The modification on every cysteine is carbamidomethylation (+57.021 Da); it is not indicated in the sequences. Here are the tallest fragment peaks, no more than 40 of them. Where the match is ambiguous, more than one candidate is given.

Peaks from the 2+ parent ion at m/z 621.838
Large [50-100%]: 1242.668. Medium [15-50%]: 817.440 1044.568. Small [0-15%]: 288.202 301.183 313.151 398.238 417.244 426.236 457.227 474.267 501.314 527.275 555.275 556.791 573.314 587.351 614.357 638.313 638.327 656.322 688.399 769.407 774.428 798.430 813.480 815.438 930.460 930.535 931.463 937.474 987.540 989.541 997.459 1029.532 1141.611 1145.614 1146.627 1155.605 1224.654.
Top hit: PTGGIETLGELR - very high, 99%
Calculated monoisotopic mass: 1241.6616 Da | Intensity explained: 86% | Backbone bonds with an ion: 10 of 11 | Order taken from the database: L11-R12
Peak annotations: y2 = 288.20; b4 = 313.15; a5 = 398.24; y3 = 417.24; b5 = 426.24; y4 = 474.27; b6 = 555.28; y11(2+) = 573.31; y5 = 587.35; b7-18 = 638.31; b7 = 656.32; y6 = 688.40; b8 = 769.41; y7 = 817.44; y8 = 930.54; b10-18 = 937.47; y9 = 987.54; y10 = 1044.57; y11 = 1145.61; y11 M+1 = 1146.63; precursor = 1242.67

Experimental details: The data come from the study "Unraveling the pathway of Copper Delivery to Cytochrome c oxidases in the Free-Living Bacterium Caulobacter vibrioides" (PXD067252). The sample was sourced from Caulobacter vibrioides NA1000. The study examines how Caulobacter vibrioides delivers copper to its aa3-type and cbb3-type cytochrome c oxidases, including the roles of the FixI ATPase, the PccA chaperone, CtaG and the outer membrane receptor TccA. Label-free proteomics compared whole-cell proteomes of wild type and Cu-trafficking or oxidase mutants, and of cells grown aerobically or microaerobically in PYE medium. Conditions of this sample: strain: NA1000; material: whole cells. Proteins were cut into peptides with trypsin. Acquisition instrument: timsTOF Pro.